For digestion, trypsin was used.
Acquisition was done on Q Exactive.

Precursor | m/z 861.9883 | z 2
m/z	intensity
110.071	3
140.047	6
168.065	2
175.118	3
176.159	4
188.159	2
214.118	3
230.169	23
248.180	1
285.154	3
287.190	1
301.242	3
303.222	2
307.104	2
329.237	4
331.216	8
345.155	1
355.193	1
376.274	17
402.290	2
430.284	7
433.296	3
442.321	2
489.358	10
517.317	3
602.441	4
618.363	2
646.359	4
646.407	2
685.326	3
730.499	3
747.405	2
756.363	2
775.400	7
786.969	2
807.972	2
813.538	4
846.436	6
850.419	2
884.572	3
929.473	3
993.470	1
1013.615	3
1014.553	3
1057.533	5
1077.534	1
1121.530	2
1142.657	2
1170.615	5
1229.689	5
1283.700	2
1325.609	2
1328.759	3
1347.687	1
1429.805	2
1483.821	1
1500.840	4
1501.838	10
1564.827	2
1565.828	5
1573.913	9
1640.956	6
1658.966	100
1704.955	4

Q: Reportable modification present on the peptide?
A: Yes. Modification list: a TMT 6/10/11-plex tag on the N-terminus, oxidation on M7 and a TMT 6/10/11-plex tag on K11.

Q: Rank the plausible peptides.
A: (tmt)-TVSEEAM(ox)QILK(tmt)
Assignment confidence: firm

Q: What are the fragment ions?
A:
230.169  cleaved tag
303.222  a1
331.216  b1
376.274  y1
402.290  a2
430.284  b2
489.358  y2
517.317  b3
602.441  y3
618.363  a4
646.359  b4
730.499  y4
747.405  a5
775.400  b5
813.538  y5-64
846.436  b6
884.572  y6-64
929.473  b7-64
993.470  b7
1013.615  y7-64
1057.533  b8-64
1121.530  b8
1142.657  y8-64
1170.615  b9-64
1229.689  y9-64
1283.700  b10-64
1328.759  y10-64
1347.687  b10

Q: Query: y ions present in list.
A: y1, y2, y3 and y4.

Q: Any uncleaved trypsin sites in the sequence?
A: Count: 0.

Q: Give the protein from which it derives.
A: Enoyl-CoA hydratase (NEMVEDRAFT_v1g195800, A7T5A3), residues 289 to 299.